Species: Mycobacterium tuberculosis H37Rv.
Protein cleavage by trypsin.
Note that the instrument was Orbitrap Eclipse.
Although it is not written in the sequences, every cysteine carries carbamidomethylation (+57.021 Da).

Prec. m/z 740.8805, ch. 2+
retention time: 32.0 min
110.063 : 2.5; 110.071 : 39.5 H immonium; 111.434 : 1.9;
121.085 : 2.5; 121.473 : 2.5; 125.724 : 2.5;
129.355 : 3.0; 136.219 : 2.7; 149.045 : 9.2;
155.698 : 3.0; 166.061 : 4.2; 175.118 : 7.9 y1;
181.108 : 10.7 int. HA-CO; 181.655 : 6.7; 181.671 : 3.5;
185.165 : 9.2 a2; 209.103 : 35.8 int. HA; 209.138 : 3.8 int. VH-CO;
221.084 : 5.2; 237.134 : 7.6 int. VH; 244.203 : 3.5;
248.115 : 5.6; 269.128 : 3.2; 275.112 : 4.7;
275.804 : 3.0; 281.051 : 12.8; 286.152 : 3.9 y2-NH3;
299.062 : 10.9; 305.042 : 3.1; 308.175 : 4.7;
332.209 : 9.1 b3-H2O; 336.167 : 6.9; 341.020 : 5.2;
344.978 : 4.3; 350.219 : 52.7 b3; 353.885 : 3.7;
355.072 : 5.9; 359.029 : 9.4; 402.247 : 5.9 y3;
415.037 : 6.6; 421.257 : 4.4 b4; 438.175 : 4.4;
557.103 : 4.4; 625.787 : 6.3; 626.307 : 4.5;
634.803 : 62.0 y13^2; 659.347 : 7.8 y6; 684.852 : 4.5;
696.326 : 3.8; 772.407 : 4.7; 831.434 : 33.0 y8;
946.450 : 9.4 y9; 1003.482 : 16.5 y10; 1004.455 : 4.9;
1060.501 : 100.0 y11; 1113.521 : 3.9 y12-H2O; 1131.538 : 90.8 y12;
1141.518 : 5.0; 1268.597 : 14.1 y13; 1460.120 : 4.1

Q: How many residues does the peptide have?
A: Number of residues: 15.

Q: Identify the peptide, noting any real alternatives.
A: IVHAGGDATGAEVQR
Conf.: 99%
Alternatives: -

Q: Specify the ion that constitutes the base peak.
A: What appears at m/z 1060.501 is y11, namely the last 11 residues (GGDATGAEVQR), charge 1+.

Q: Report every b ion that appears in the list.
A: b3 and b4.